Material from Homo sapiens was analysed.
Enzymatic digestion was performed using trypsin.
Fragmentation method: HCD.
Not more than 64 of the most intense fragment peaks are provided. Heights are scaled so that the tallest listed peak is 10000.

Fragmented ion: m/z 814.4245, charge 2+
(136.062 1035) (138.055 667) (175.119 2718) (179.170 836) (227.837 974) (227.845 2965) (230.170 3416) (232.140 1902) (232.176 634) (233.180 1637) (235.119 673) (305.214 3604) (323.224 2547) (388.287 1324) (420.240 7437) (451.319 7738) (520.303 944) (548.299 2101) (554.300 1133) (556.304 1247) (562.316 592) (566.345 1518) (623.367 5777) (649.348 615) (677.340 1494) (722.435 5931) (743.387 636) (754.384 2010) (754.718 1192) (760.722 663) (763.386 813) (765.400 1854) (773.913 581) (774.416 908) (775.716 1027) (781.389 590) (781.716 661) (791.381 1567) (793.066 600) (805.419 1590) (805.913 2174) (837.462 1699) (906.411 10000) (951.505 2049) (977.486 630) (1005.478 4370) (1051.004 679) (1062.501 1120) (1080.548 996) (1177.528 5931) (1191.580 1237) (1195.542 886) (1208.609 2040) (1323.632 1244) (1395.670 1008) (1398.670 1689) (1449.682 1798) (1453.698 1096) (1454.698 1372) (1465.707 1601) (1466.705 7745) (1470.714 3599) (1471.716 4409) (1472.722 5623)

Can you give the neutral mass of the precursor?
Subtract 1.00728 from the m/z and multiply the result by 2: 1626.834 Da.

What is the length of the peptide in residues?
It contains 9 residues.

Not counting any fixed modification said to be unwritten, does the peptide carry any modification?
Yes, modified as follows: a TMTpro tag on the N-terminus and a TMTpro tag on K9.

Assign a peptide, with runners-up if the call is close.
1. (+304.21)-DQENDVGDK(+304.21) | 0.99

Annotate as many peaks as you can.
* 305.214 = intact tag
* 420.240 = b1
* 451.319 = y1
* 520.303 = a2
* 548.299 = b2
* 566.345 = y2
* 623.367 = y3
* 649.348 = a3
* 677.340 = b3
* 722.435 = y4
* 763.386 = a4
* 791.381 = b4
* 805.419 = parent-H2O 2+
* 805.913 = parent-NH3 2+
* 837.462 = y5
* 906.411 = b5
* 951.505 = y6
* 977.486 = a6
* 1005.478 = b6
* 1062.501 = b7
* 1080.548 = y7
* 1177.528 = b8
* 1191.580 = y8-NH3
* 1208.609 = y8